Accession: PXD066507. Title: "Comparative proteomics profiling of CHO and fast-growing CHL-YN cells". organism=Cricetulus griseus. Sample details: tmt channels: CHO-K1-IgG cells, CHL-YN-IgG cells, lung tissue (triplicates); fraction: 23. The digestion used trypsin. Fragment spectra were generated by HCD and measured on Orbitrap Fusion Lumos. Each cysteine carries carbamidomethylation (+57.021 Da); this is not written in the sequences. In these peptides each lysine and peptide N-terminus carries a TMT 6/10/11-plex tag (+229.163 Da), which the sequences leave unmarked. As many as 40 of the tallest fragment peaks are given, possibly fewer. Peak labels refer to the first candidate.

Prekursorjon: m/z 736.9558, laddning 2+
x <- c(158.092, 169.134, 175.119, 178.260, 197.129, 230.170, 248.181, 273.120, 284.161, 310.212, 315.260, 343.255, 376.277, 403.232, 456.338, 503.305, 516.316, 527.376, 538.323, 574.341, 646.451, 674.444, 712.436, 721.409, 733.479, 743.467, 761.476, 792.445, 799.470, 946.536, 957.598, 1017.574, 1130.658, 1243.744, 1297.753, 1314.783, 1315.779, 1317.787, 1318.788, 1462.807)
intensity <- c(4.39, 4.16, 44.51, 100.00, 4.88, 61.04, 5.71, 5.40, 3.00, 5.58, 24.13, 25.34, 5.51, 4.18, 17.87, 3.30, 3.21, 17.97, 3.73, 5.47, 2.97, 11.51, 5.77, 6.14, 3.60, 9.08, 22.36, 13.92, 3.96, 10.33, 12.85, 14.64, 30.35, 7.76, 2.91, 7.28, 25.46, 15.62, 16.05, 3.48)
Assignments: 175.12 = y1, 403.23 = y3, 516.32 = y4, 712.44 = y6, 799.47 = y7, 946.54 = y8, 1017.57 = y9, 1130.66 = y10, 343.26 = b1, 456.34 = b2, 527.38 = b3, 674.44 = b4, 761.48 = b5, 957.60 = b7, 158.09 = y1-NH3, 273.12 = y2-NH3, 743.47 = b5-H2O, 315.26 = a1, 646.45 = a4, 733.48 = a5, 169.13 = internal PV-CO, 197.13 = internal PV, 284.16 = internal SPV, 310.21 = internal PVI, 538.32 = internal PVIID, 230.17 = whole tag
Plausible peptides:
#1 ILAFSPVIIDR | very strong
PTMs: only the fixed ones | Theoretical neutral mass: 1471.8965 Da | Precursor mass error: +0.3 ppm | Backbone bonds with an ion: 8 of 10 | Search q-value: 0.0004 | Precursor neutral mass: 1471.897 Da